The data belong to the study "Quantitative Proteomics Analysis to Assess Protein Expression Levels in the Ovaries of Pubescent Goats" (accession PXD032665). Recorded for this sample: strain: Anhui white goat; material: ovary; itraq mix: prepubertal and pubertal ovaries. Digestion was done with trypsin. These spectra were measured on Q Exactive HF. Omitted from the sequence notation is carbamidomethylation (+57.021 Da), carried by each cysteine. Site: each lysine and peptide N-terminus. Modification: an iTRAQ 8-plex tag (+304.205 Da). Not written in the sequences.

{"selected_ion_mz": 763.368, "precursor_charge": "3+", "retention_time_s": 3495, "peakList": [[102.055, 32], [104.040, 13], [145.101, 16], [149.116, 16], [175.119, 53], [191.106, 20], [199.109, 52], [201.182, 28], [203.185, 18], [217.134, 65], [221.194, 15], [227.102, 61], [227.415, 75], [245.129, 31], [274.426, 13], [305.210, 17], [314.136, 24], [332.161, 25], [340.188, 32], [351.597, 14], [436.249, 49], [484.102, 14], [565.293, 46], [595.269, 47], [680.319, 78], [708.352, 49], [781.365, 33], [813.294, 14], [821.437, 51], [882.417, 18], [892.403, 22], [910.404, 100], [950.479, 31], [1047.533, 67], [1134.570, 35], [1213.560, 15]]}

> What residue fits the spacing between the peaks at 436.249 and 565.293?
Between the peaks lies a gap of 129.044, matching glutamate (E), for which the residue mass is 129.043.

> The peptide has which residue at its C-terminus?
Arginine, symbol R.

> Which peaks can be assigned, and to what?
y1+ 175.12, y5+ 595.27, y6+ 708.35, y7+ 821.44, y8+ 950.48, y9+ 1047.53, y10+ 1134.57, b1+ 436.25, b2+ 565.29, b3+ 680.32, b4+ 781.37, b5+ 910.40, b5-H2O+ 892.40, a5+ 882.42, int(EP-CO) 199.11, int(PF-CO) 217.13, int(EP) 227.10, int(PF) 245.13, int(SPE) 314.14, int(PFS) 332.16, int(PEL) 340.19, immonium E 102.06, intact tag 305.21

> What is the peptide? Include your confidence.
MEDTEPFSPELLSAMMR [confident]